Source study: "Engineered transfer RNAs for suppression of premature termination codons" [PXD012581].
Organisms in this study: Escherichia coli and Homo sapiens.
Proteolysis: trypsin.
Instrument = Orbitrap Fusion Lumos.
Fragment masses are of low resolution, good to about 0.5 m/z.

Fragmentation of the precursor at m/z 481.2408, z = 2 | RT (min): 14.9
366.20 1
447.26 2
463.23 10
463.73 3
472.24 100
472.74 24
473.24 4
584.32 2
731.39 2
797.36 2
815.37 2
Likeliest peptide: ETFHTAQK
Conf.: fairly high
PTMs: none | Formula: C42H64N12O14 | Theoretical neutral mass: 960.4665 Da | Precursor error: +0.6 ppm | Backbone bonds with an ion: 2 of 7 | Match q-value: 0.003 | Protein's organism: Escherichia coli | Measured neutral mass: 960.467 Da
Ion assignments:
| m/z | ion |
|---|---|
| 447.26 | y(4)+ |
| 472.24 | prec-H2O++ |
| 731.39 | y(6)+ |
| 797.36 | b(7)-H2O+ |